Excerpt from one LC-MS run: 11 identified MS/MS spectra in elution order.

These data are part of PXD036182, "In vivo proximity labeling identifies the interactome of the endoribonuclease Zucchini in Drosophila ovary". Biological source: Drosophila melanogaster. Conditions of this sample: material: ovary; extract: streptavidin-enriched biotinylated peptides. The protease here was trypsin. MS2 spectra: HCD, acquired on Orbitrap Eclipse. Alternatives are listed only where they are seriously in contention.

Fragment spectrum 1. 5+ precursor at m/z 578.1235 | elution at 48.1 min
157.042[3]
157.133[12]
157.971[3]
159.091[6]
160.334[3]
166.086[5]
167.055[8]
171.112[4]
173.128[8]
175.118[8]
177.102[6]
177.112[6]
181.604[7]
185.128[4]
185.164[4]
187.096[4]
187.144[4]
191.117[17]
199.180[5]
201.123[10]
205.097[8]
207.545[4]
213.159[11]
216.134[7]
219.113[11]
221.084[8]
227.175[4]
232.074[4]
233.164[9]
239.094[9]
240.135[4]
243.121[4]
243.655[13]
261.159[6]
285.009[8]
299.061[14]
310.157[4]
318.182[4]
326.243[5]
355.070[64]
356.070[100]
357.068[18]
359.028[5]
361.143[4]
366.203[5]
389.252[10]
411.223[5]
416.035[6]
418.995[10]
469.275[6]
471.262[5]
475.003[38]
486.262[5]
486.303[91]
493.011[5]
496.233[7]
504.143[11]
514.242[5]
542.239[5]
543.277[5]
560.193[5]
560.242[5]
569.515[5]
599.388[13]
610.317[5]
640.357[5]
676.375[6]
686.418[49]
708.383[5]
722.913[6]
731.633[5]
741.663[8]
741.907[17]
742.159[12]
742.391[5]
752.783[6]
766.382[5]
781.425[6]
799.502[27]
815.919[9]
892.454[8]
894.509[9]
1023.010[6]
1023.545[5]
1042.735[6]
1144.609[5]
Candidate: FGNSSKASLFLQHNVSKEIISLPTLR
Estimated confidence: fairly confident
Elemental formula: C130H212N36O38; Monoisotopic mass: 2885.5763 Da
Fragment assignments: y1 (175.118), y3 (389.252), y4 (486.303), y4(2+) (243.655), y5 (599.388), y6 (686.418), y7 (799.502), b2 (205.097), b9 (892.454), b14(2+) (766.382), b15(2+) (815.919), b21(2+) (1144.609), y4-17 (469.275), a2 (177.102)

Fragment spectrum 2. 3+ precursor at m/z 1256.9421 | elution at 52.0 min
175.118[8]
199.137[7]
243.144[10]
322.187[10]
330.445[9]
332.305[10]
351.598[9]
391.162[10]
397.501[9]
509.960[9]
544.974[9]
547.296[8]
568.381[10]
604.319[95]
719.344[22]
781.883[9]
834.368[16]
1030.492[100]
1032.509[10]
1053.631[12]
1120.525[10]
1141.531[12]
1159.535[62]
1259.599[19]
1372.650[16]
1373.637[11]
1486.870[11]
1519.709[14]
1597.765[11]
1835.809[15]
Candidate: VLNKLGLDSLYAGC(+57.02)TEVTGEEFNVEPVDDGPGAFR
Estimated confidence: fairly confident
Elemental formula: C165H254N42O57S; Monoisotopic mass: 3767.7989 Da
Fragment assignments: y1 (175.118), y2 (322.187), y5 (547.296), y6 (604.319), y7 (719.344), y8 (834.368), y10 (1030.492), y11 (1159.535), y13 (1372.650), y14 (1519.709), b5 (568.381), b10 (1053.631), y11-18 (1141.531), internal-NK (243.144), internal-EFN (391.162)

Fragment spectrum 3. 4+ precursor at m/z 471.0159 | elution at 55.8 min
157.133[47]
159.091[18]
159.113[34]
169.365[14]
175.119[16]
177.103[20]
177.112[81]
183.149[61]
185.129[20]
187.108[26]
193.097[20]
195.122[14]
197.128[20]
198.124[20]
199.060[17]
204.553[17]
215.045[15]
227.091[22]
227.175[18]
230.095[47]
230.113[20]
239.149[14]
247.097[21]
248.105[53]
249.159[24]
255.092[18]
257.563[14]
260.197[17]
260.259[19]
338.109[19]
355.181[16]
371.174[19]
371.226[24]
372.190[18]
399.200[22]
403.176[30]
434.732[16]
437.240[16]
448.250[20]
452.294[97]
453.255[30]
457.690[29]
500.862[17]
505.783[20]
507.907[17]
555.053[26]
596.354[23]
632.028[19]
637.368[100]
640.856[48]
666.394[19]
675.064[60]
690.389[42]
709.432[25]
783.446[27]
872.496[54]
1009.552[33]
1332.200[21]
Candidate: IAMSVVSALHYLHAQLK
Estimated confidence: confident
Elemental formula: C86H141N23O22S; Monoisotopic mass: 1880.0342 Da
Fragment assignments: y2 (260.197), y5 (596.354), y6 (709.432), y11(2+) (640.856), y12(2+) (690.389), y14(2+) (783.446), b2 (185.129), b9 (872.496), b10 (1009.552), y3-17 (371.226), a2 (157.133)

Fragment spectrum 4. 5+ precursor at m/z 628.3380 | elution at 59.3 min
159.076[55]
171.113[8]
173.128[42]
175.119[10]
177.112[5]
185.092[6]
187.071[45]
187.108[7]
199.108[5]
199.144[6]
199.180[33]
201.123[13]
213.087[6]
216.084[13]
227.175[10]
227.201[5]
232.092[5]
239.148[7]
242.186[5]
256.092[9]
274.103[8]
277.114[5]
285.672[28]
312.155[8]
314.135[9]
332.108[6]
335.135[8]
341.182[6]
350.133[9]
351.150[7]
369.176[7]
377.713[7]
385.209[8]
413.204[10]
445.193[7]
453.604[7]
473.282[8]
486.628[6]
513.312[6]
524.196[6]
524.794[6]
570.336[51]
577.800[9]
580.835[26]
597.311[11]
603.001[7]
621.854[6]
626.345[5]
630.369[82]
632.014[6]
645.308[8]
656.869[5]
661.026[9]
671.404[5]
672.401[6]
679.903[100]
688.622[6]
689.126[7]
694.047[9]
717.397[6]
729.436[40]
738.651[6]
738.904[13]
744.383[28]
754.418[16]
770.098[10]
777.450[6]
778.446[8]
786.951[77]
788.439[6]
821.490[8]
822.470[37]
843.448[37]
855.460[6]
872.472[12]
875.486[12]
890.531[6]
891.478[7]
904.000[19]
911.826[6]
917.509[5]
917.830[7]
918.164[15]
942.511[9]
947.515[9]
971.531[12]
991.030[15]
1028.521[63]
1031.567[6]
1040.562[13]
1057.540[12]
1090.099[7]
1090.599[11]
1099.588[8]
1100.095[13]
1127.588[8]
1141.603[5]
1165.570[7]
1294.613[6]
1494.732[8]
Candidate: GESLEDSIKVVSSYADVVVLRHPSPGAVAR
Estimated confidence: confident
Elemental formula: C137H225N39O45; Monoisotopic mass: 3136.6517 Da
Fragment assignments: y1 (175.119), y5 (473.282), y6 (570.336), y6(2+) (285.672), y8 (754.418), y8(2+) (377.713), y9 (891.478), y11(2+) (580.835), y12(2+) (630.369), y13(2+) (679.903), y13(3+) (453.604), y14(2+) (729.436), y14(3+) (486.628), y15(2+) (786.951), y16(2+) (822.470), y17(2+) (904.000), y17(3+) (603.001), y18(2+) (947.515), y18(3+) (632.014), y19(2+) (991.030), y19(3+) (661.026), y20(2+) (1040.562), y20(3+) (694.047), y21(2+) (1090.099), y26(3+) (917.830), b2 (187.071), b3 (274.103), b14 (1494.732), y12-17(2+) (621.854), y20-18(2+) (1031.567), b3-18 (256.092), b4-18 (369.176), a2 (159.076), internal-AV (171.113), internal-SL-28 (173.128), internal-PS (185.092), internal-VS (187.108), internal-VV (199.144), internal-SL (201.123), internal-IK (242.186), internal-EDS (332.108), internal-YAD (350.133), internal-ADVV (385.209), internal-SLED (445.193), y26(3+)+i (918.164), y21(2+)+i (1090.599)

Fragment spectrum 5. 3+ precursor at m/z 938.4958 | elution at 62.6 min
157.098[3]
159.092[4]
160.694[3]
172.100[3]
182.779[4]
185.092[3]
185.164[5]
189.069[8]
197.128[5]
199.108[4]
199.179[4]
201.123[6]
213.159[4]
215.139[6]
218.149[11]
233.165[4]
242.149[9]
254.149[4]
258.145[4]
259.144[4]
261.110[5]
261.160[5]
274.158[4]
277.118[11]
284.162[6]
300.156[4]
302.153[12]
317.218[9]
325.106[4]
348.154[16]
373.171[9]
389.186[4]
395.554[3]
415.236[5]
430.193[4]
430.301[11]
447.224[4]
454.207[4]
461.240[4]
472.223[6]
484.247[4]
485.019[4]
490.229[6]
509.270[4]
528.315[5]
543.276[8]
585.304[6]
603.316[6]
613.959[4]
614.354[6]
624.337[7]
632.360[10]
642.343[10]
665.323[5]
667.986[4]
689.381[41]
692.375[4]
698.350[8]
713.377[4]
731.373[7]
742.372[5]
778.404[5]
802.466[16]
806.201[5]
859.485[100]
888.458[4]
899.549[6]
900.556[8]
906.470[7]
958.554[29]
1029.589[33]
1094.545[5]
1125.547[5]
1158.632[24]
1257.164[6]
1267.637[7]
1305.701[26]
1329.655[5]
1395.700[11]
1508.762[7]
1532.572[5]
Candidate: MGISTLQSYKSAQIFEAVGLGSDLVAK
Estimated confidence: confident
Elemental formula: C125H205N31O40S; Monoisotopic mass: 2812.4681 Da
Fragment assignments: y2 (218.149), y3 (317.218), y4 (430.301), y6 (632.360), y7 (689.381), y8 (802.466), y9 (859.485), y10 (958.554), y11 (1029.589), y12 (1158.632), y13 (1305.701), b2 (189.069), b3 (302.153), b4 (389.186), b5 (490.229), b6 (603.316), b7 (731.373), b12 (1267.637), b13 (1395.700), b13(2+) (698.350), b14 (1508.762), y2-17 (201.123), y6-18 (614.354), b5-18 (472.223), b6-18 (585.304), a3 (274.158), internal-VG (157.098), internal-LV-28 (185.164), internal-TL-18 (197.128), internal-LV (213.159), internal-TL (215.139), internal-IF-28 (233.165), internal-LQ (242.149), internal-GIS (258.145), internal-IF (261.160), internal-FE (277.118), internal-EAV (300.156), internal-FEA (348.154), internal-LGSD (373.171), internal-FEAV (447.224), internal-IFEA (461.240)

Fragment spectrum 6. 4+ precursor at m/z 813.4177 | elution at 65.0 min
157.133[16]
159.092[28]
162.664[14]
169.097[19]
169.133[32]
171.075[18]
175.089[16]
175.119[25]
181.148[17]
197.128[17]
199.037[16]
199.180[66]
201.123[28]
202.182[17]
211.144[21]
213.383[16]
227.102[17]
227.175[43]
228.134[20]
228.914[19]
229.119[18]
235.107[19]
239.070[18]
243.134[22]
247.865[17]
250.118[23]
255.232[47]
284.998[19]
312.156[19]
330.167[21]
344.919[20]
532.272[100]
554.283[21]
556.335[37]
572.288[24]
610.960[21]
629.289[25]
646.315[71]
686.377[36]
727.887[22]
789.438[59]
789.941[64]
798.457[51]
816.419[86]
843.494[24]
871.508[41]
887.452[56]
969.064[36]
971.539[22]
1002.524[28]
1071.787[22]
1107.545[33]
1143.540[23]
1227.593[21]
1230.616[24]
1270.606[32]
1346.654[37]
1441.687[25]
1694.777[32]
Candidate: LILTDLEPALQYC(+57.02)THLVYGYAGINPSSNK
Estimated confidence: fairly confident
Elemental formula: C147H228N36O45S; Monoisotopic mass: 3249.6380 Da
Fragment assignments: y5 (532.272), y6 (646.315), y8 (816.419), y9 (887.452), y11 (1107.545), y11(2+) (554.283), y12 (1270.606), b2 (227.175), b5 (556.335), b7 (798.457), y6-17 (629.289), a2 (199.180), internal-LTD-18 (312.156), internal-LTD (330.167)

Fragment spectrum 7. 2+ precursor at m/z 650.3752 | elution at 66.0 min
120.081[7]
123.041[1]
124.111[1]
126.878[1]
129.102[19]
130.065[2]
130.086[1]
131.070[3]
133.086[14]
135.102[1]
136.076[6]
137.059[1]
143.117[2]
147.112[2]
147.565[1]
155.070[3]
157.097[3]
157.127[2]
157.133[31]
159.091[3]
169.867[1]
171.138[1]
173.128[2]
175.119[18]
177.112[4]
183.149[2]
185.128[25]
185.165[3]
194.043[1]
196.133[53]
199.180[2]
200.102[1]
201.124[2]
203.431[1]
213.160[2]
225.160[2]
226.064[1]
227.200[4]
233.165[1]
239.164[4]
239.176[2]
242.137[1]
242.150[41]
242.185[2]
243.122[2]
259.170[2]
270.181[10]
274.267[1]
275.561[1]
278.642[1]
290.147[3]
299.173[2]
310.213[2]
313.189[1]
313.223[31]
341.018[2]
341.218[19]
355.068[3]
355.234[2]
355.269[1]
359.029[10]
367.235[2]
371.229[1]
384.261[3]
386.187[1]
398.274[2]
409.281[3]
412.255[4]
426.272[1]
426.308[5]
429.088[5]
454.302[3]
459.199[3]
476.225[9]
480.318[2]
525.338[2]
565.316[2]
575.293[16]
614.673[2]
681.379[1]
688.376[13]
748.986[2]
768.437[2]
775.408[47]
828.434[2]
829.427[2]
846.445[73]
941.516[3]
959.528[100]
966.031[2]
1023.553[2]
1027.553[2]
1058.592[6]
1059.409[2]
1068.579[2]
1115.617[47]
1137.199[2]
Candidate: ALGVLASLVWDR
Estimated confidence: confident
Elemental formula: C60H98N16O16; Monoisotopic mass: 1298.7347 Da
Fragment assignments: y1 (175.119), y2 (290.147), y3 (476.225), y4 (575.293), y5 (688.376), y6 (775.408), y7 (846.445), y8 (959.528), y9 (1058.592), y10 (1115.617), b2 (185.128), b3 (242.150), b4 (341.218), b5 (454.302), b6 (525.338), y3-17 (459.199), y7-18 (828.434), y8-18 (941.516), a2 (157.133), a4 (313.223), a5 (426.308), internal-GV-28 (129.102), internal-GV (157.097), internal-SL-28 (173.128), internal-VL-28 (185.165), internal-SL (201.124), internal-VL (213.160), internal-LGV (270.181), internal-VLAS (371.229), immonium W (159.091)

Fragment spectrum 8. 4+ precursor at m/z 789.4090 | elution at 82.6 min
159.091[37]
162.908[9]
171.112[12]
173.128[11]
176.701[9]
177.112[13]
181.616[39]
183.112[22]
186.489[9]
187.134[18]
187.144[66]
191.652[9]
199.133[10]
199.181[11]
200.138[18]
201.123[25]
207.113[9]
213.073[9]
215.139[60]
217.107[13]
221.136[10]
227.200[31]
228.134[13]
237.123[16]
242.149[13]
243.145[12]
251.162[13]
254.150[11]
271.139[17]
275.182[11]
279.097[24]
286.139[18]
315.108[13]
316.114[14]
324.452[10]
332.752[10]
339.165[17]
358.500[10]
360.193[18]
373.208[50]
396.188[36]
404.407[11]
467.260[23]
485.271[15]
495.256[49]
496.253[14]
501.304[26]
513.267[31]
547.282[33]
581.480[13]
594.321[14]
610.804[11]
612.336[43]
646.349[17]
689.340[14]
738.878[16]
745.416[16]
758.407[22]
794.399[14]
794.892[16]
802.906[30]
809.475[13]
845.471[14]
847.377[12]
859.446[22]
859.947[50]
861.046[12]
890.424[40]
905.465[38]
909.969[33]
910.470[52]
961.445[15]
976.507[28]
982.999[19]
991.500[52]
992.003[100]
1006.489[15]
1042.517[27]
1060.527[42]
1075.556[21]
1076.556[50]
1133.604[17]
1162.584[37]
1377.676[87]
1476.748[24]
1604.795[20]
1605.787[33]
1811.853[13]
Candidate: ELGGGVVYDLGIYTIQVSQWAFQEKPEK
Estimated confidence: confident
Elemental formula: C146H220N34O44; Monoisotopic mass: 3153.6023 Da
Fragment assignments: y3 (373.208), y4 (501.304), y6 (758.407), y7 (905.465), y8 (976.507), y9 (1162.584), y11 (1377.676), y11(2+) (689.340), y12 (1476.748), y12(2+) (738.878), y13 (1604.795), y13(2+) (802.906), y14(2+) (859.446), y15(2+) (909.969), y16(2+) (991.500), y18(2+) (1076.556), b6 (513.267), b7 (612.336), b9 (890.424), b11 (1060.527), y4-18(2+) (242.149), y13-17(2+) (794.399), y16-17(2+) (982.999), b4-18 (339.165), b5-18 (396.188), b6-18 (495.256), b7-18 (594.321), b11-18 (1042.517), a2 (215.139), a6 (485.271), internal-LG (171.112), internal-QV-28 (200.138), internal-QV (228.134), internal-GGGV (271.139), internal-YD (279.097), internal-DLG (286.139), immonium W (159.091), y15(2+)+i (910.470), y16(2+)+i (992.003), y13+i (1605.787)

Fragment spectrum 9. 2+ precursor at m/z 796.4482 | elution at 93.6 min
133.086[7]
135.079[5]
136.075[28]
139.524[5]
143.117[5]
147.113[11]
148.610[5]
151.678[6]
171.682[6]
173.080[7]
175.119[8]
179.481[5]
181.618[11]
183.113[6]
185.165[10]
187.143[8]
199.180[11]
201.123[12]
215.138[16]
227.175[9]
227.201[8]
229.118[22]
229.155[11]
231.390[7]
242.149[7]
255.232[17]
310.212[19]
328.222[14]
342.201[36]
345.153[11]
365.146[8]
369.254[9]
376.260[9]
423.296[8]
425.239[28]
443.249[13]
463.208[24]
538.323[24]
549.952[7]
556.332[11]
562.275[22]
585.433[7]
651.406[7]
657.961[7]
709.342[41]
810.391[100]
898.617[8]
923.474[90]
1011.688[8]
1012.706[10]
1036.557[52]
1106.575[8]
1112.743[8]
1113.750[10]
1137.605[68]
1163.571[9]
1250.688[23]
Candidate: LDILTLLTFVC(+57.02)QR
Estimated confidence: confident
Elemental formula: C72H122N18O20S; Monoisotopic mass: 1590.8803 Da
Fragment assignments: y1 (175.119), y3 (463.208), y4 (562.275), y5 (709.342), y6 (810.391), y7 (923.474), y8 (1036.557), y9 (1137.605), y10 (1250.688), b2 (229.118), b3 (342.201), b5 (556.332), b5-18 (538.323), b6-18 (651.406), a2 (201.123), internal-LT-28 (187.143), internal-IL-28 (199.180), internal-LT (215.138), internal-IL (227.175), internal-ILT-18 (310.212), internal-ILT (328.222), internal-DILT (443.249)

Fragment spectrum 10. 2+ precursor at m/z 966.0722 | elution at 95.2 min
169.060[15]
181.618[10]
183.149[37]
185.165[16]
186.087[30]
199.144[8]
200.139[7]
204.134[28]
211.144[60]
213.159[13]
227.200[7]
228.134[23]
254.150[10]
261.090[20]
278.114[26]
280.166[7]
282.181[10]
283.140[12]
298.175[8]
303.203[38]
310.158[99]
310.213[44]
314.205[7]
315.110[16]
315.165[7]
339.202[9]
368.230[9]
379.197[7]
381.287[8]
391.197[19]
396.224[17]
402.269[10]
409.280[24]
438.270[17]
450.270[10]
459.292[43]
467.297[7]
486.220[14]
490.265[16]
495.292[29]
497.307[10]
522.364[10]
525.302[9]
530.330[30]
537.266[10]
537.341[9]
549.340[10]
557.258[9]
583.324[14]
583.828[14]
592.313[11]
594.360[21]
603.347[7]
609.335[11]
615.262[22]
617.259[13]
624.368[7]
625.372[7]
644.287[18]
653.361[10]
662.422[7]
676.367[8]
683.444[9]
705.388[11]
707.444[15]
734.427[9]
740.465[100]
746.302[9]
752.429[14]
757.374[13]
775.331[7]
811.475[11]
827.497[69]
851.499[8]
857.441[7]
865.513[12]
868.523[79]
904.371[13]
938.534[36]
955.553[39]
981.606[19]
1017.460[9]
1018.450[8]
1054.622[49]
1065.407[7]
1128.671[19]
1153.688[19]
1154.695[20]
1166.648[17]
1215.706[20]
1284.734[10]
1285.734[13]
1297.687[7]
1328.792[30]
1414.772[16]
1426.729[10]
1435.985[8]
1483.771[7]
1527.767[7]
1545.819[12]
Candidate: VIYNILSFLPGNLNLLK
Estimated confidence: fairly confident
Elemental formula: C93H151N21O23; Monoisotopic mass: 1930.1292 Da
Fragment assignments: y8 (868.523), y9 (981.606), y10 (1128.671), y11 (1215.706), y12 (1328.792), b2 (213.159), b4 (490.265), b5 (603.347), y8-17 (851.499), a2 (185.165)

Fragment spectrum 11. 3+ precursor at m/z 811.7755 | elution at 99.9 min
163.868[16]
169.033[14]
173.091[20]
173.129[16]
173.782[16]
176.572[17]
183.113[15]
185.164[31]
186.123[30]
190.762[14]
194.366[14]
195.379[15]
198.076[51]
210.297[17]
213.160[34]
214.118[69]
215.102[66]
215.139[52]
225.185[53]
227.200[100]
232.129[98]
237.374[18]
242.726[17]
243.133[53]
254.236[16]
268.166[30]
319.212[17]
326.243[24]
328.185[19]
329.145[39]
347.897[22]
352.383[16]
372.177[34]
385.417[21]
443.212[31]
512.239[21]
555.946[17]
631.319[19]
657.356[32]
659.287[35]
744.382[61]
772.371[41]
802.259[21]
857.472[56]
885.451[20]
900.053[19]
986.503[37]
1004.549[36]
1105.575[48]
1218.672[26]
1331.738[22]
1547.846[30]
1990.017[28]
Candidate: IEEATDILTFLSKSLNVDIVNV
Estimated confidence: fairly confident
Elemental formula: C109H181N25O37; Monoisotopic mass: 2432.3050 Da
Fragment assignments: y2 (232.129), b2 (243.133), b3 (372.177), b4 (443.212), b6 (659.287), b7 (772.371), b8 (885.451), b9 (986.503), b18 (1990.017), y2-18 (214.118), y2-17 (215.102), a2 (215.139), internal-VDI (328.185), internal-NVD (329.145)